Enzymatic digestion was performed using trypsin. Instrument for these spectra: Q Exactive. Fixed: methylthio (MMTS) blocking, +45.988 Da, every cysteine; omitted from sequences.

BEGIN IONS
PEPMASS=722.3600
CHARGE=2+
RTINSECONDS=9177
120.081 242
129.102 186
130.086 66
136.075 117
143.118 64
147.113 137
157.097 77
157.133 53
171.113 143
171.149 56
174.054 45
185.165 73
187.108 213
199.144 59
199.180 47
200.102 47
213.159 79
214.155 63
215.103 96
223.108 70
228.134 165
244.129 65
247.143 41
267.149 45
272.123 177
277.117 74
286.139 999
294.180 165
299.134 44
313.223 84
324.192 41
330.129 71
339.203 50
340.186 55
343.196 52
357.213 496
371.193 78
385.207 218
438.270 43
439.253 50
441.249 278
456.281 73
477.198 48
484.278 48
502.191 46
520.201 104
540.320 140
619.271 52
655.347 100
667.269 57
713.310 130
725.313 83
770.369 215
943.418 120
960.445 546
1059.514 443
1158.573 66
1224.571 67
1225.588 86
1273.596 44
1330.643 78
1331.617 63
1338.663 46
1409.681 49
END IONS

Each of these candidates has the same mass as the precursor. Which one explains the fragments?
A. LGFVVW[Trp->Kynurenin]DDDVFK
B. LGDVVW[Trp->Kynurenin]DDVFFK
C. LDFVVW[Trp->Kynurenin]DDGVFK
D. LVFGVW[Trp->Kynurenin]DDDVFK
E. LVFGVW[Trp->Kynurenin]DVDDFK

Choice B, LGDVVW[Trp->Kynurenin]DDVFFK. Ion matches (b and y): 5 for A, 15 for B, 3 for C, 4 for D and 4 for E.

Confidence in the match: very likely, 90%
Ions assigned: y1 = 147.11, y2 = 294.18, y3 = 441.25, y4 = 540.32, y5 = 655.35, y6 = 770.37, y7 = 960.45, y8 = 1059.51, y9 = 1158.57, y10 = 1273.60, y11 = 1330.64, b2 = 171.11, b3 = 286.14, b4 = 385.21, b5 = 484.28, y1-H2O = 129.10, y1-NH3 = 130.09, y7-NH3 = 943.42, a2 = 143.12, a4 = 357.21, a5 = 456.28, internal VV-CO = 171.15, internal DV-CO = 187.11, internal VV = 199.14, internal DV = 215.10, internal VF = 247.14, internal GDV = 272.12, internal DDV = 330.13, internal GDVV = 371.19, internal DDVF = 477.20, internal VW[Trp->Kynurenin]DD = 520.20, immonium F = 120.08